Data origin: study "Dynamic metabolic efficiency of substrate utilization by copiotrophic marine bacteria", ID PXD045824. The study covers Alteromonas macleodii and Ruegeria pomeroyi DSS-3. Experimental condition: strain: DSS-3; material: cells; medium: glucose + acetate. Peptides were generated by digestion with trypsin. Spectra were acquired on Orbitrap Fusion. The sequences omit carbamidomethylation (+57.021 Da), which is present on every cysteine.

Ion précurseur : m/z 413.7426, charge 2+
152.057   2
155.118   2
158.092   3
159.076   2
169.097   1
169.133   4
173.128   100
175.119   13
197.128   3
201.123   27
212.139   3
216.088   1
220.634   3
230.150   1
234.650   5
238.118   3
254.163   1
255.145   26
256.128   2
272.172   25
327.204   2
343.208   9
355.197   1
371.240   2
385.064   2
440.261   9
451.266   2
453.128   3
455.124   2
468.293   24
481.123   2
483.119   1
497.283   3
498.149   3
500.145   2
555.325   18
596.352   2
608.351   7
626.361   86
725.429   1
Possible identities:
1. TVASPVPR (prob. 0.99)
Chemical formula: C36H63N11O11
Calculated monoisotopic mass: 825.4709 Da
Precursor error: -0.2 ppm
Bonds covered: 6 of 7
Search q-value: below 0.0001
Species: Ruegeria pomeroyi
Matched peaks: 175.119 y1 +R, 272.172 y2 +P, 371.240 y3 +V, 468.293 y4 +P, 234.650 y4++, 626.361 y6 +AS, 725.429 y7 +V, 201.123 b2 +TV, 158.092 y1-NH3, 254.163 y2-H2O, 255.145 y2-NH3, 451.266 y4-NH3, 608.351 y6-H2O, 173.128 a2, 159.076 internal AS, 169.133 internal PV-CO, 197.128 internal PV, 238.118 internal ASP-H2O, 256.128 internal ASP, 355.197 internal VASP